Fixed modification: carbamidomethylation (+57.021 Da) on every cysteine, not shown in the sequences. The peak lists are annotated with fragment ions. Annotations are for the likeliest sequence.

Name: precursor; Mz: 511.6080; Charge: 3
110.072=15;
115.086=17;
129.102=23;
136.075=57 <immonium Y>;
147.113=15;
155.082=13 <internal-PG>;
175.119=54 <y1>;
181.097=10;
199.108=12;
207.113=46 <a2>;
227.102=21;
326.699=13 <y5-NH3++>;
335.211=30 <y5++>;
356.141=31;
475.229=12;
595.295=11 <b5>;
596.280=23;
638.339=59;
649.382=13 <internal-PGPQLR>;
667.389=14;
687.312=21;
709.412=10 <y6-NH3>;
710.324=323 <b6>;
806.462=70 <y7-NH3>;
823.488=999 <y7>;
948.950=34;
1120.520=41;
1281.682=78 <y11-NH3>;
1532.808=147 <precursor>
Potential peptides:
  AYGFRDPGPQLRR: 90%
Modified residues: none | Formula: C68H105N23O18 | Intensity explained: 84% | Bond coverage: 4 of 12 | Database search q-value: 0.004 | Source protein: Chromogranin-A (Chga, P26339) | Residues: 392-404 | Taxon: Mus musculus | Precursor neutral mass: 1531.802 Da | Residues whose order the peaks leave open: A1-R5, P7-G8, P9-R12

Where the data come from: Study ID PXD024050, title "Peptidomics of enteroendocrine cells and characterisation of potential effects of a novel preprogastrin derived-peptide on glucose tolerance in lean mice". The sample comes from Mus musculus. The workflow contained no protease digestion step. Data were collected on Q Exactive.